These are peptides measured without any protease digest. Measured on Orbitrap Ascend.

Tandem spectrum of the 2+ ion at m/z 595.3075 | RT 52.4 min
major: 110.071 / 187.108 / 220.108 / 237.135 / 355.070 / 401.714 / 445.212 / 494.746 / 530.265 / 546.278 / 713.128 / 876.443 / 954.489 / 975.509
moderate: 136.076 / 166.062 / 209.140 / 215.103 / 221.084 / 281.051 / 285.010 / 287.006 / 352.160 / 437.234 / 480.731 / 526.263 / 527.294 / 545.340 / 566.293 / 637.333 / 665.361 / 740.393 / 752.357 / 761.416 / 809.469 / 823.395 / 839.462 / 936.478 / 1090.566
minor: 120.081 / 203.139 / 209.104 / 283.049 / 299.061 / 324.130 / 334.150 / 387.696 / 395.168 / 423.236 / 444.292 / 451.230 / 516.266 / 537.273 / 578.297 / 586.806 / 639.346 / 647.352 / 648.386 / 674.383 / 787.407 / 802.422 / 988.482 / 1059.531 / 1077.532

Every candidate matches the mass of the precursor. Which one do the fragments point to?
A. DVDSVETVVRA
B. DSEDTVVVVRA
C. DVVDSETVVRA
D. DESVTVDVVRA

Option C: DVVDSETVVRA.

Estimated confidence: high
What each peak is: y4 = 444.292 | y5 = 545.340 | y6 = 674.383 | y7 = 761.416 | y8 = 876.443 | y9 = 975.509 | b2 = 215.103 | a2 = 187.108
Likely also present: VHDVTLHADAI/2 at m/z 595.81, with y2 = 203.139 | b2 = 237.135 | b3 = 352.160 | b4 = 451.230 | y5 = 526.263 | y6 = 639.346 | b6 = 665.361 | y7 = 740.393 | b7 = 802.422 | y8 = 839.462 | y9 = 954.489 | b9 = 988.482